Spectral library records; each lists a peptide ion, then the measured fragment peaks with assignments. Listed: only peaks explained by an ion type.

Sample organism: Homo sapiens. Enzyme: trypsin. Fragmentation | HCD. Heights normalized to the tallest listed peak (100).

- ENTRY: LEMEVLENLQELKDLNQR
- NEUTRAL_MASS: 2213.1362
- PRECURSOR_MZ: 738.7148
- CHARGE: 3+
         m/z    rel. int.          ion
    175.1185            7           y1
    215.1384           80           a2
    233.0947           16 internal-EM-CO
    243.0799            6 internal-EM-H2O
    243.1332          100           b2
    261.0895           43  internal-EM
    303.1765           46           y2
    357.1751           10 internal-LEN
    360.1574           24 internal-MEV
    372.1209            7 internal-EME-H2O
    374.1722           12           b3
    390.1315            7 internal-EME
    417.2187           10           y3
    503.2157           16           b4
    530.3032           24           y4
    602.2839            8           b5
    645.3295           27           y5
    685.8706           23        y11²⁺
    741.3869            6    y12-H2O²⁺
    741.8839            9    y12-NH3²⁺
    750.3917           38        y12²⁺
    773.4239           20           y6
    806.9339           73        y13²⁺
    856.4678           51        y14²⁺
    886.5082           16           y7
    911.9843            8    y15-H2O²⁺
    912.4811           10    y15-NH3²⁺
    920.9894           34        y15²⁺
    986.5097           57        y16²⁺
   1015.5514           18           y8
   1051.0323            9        y17²⁺
   1143.6088           17           y9
   1256.6937            6          y10
   1370.7332            8          y11
How sure: very likely

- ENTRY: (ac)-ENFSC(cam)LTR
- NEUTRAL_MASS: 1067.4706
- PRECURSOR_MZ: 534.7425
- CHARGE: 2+
         m/z    rel. int.          ion
    102.0550           41        Imm-E
    120.0806           52        Imm-F
    133.0426           10   Imm-C(cam)
    144.0651           46           a1
    158.0921           11       y1-NH3
    172.0599           67           b1
    175.1186           57           y1
    234.1230           28 internal-NF-CO
    259.1395            8       y2-NH3
    262.1174            8  internal-NF
    276.1656           17           y2
    286.1022           27           b2
    389.2496           14           y3
    549.2804           39           y4
    636.3117          100           y5
    783.3777           27           y6
    880.3953           16       y7-NH3
    897.4230           19           y7
How sure: near certain

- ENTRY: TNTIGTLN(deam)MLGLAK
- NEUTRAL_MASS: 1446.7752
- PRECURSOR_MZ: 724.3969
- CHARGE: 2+
         m/z    rel. int.          ion
    147.1132            8           y1
    187.1448           18 internal-TI-CO
    198.0879            7       b2-H2O
    199.0722            9       b2-NH3
    215.1395            7  internal-TI
    216.0986           68           b2
    218.1505           14           y2
    299.1359           60       b3-H2O
    317.1466           51           b3
    388.2566           23           y4
    412.2208           13       b4-H2O
    501.3419           22           y5
    632.3824           40           y6
    747.4095           45           y7
    860.4951           22           y8
    961.5427           17           y9
   1000.5559           14      y10-H2O
   1018.5647          100          y10
   1131.6483           24          y11
   1232.6984           12          y12
How sure: near certain